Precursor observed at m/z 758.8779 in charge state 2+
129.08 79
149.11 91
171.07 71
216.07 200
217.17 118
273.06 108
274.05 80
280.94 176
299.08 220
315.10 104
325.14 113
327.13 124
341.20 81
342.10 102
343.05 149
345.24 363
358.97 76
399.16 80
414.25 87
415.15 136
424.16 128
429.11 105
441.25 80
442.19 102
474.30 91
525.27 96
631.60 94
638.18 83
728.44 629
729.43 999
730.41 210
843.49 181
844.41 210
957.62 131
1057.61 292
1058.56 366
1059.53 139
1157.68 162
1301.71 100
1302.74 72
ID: TNGSVTIDPGTQ[Deamidated]PTK - 0.98
PTMs: deamidation on Q12
Monoisotopic mass: 1515.7417 Da
Precursor error: -0.3 ppm
Matched intensity: 55%
Taxon: Ruminiclostridium cellulolyticum
Observed mass: 1515.741 Da
Peaks accounted for:
mz,ion
129.08,y1-H2O
216.07,b2
273.06,b3
327.13,y3-H2O
342.10,b4-H2O
343.05,b4-NH3
345.24,y3
441.25,b5-H2O
442.19,b5-NH3
474.30,y4
729.43,y7
730.41,y7 isotope
844.41,y8
957.62,y9
1058.56,y10
1059.53,y10 isotope
1157.68,y11
1301.71,y13
1302.74,y13 isotope

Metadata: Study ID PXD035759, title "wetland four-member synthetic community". Experimental condition: organism: Ruminiclostridium cellulolyticum + Desulfovibrio vulgaris + Methanospirillum hungatei + Methanosaeta concilii; strain: H10 + Hildenborough + JF-1 + GP6; material: cells (quad-culture cell pellet); medium: modified VM medium with 10 g/L cellulose. Cleavage enzyme: trypsin. Acquisition: HCD on LTQ Orbitrap Elite. MS2 resolution: low (0.5 m/z tolerance).